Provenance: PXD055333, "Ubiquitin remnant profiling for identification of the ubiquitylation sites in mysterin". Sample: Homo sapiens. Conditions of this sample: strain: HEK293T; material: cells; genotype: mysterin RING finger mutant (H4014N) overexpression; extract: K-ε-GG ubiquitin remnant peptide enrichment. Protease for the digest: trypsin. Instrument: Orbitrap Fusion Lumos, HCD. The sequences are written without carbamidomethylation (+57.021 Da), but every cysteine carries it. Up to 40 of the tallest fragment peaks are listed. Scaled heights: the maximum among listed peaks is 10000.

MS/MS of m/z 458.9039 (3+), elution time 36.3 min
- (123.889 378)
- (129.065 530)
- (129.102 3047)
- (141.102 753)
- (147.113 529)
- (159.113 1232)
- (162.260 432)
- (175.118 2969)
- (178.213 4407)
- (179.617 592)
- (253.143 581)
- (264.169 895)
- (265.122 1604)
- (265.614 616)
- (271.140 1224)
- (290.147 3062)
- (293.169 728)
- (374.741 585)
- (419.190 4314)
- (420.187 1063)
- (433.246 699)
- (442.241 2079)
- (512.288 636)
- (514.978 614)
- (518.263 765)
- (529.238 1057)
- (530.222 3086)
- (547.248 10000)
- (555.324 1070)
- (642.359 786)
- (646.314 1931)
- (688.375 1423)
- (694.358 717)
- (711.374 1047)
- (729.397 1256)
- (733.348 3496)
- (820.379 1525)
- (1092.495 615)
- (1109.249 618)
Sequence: AK[GG]QLSSVQEDR
Confidence: 0.99
Calculated mass: 1373.6899 Da
Mass error: -0.0 ppm
Intensity explained: 63%
Protein match: Condensin-2 complex subunit H2 (NCAPH2, Q6IBW4)
Protein positions: 91-101
Species: Homo sapiens
Measured neutral mass: 1373.690 Da
Fragment annotation: [(175.12, "y1"), (265.12, "y4-H2O^2"), (265.61, "y4-NH3^2"), (290.15, "y2"), (419.19, "y3"), (442.24, "b3"), (529.24, "y4-H2O"), (530.22, "y4-NH3"), (547.25, "y4"), (555.32, "b4"), (642.36, "b5"), (646.31, "y5"), (711.37, "b6-H2O"), (729.40, "b6"), (733.35, "y6"), (820.38, "y7")]